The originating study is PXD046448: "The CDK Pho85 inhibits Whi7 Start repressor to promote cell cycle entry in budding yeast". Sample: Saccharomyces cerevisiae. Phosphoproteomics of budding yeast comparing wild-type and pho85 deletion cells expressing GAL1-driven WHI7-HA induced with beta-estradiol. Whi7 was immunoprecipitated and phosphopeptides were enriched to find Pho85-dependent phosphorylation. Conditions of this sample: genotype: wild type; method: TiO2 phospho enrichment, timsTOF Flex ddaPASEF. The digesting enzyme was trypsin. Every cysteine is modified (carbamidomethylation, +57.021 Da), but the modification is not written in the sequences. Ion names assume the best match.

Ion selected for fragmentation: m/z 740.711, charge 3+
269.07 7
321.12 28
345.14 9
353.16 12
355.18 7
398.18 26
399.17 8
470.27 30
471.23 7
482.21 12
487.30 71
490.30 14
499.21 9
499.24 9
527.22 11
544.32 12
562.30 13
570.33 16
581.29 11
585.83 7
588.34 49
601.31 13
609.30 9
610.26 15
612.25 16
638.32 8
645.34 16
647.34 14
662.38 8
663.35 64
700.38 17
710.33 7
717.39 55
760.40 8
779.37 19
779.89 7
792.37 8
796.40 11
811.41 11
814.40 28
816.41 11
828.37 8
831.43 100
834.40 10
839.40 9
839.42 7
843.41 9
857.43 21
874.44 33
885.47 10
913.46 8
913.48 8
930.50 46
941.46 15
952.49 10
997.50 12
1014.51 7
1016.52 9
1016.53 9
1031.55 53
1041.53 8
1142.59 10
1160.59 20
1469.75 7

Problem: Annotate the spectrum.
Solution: 321.12 b2, 345.14 internal NET, 398.18 internal PNW, 470.27 y4-NH3, 487.30 y4, 490.30 internal FLKT, 527.22 internal PNWE, 562.30 b4, 570.33 y5-H2O, 588.34 y5, 645.34 b5-H2O, 663.35 b5, 717.39 y6, 760.40 b6, 779.37 y13++, 814.40 y7-NH3, 831.43 y7, 857.43 b7-NH3, 874.44 b7, 913.48 y8-NH3, 930.50 y8, 1014.51 y9-NH3, 1031.55 y9, 1142.59 y10-H2O, 1160.59 y10

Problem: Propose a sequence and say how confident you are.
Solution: [Acetyl]-MFLKTPNWETVNETPKSR [99%]

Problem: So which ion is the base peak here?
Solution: m/z 831.43: y7, the last 7 residues (NETPKSR), charge 1+.

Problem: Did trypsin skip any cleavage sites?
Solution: The missed-cleavage count is 2, with no cut after K4 and K16.